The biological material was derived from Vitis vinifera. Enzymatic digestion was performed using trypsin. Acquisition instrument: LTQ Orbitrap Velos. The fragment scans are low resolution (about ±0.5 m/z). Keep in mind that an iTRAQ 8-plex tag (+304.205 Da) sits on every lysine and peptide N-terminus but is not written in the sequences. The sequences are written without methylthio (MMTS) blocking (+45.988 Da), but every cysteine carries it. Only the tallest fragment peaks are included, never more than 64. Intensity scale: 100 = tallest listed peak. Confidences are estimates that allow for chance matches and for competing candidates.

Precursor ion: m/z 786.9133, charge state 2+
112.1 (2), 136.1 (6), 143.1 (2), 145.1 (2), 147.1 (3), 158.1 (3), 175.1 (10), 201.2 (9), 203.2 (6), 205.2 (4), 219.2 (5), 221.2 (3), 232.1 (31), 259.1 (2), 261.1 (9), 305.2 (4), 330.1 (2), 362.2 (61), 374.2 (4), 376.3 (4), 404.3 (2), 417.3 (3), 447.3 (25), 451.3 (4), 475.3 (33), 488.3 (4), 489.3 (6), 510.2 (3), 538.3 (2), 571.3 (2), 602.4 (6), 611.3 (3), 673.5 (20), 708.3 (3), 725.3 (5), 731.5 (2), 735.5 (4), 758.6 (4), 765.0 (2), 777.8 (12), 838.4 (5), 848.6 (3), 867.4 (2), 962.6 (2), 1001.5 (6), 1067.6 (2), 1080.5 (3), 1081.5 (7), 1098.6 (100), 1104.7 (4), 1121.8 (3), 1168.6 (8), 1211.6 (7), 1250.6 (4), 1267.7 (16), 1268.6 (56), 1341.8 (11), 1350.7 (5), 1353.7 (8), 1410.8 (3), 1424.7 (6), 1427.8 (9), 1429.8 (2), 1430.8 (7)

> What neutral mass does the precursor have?
1571.812 Da, i.e. (m/z − 1.00728) × 2.

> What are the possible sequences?
GIPYLNTYDGR
Probability: 0.99
Runners-up: -

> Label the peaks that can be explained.
175.1 -> y1 | 232.1 -> y2 | 510.2 -> y4 | 611.3 -> y5 | 725.3 -> y6 | 838.4 -> y7 | 1001.5 -> y8 | 1098.6 -> y9 | 1211.6 -> y10 | 362.2 -> b1 | 475.3 -> b2 | 735.5 -> b4 | 848.6 -> b5 | 962.6 -> b6 | 1341.8 -> b9 | 158.1 -> y1-NH3 | 330.1 -> y3-NH3 | 708.3 -> y6-NH3 | 1080.5 -> y9-H2O | 1081.5 -> y9-NH3 | 447.3 -> a2 | 777.8 -> p-H2O^2 | 136.1 -> imm Y

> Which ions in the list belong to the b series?
b1, b2, b4, b5, b6 and b9.

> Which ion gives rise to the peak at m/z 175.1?
At m/z 175.1 the ion is y1, which denotes the last residue (R), charge 1+.

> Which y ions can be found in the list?
y1, y2, y4, y5, y6, y7, y8, y9 and y10.

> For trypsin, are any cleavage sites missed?
No missed sites.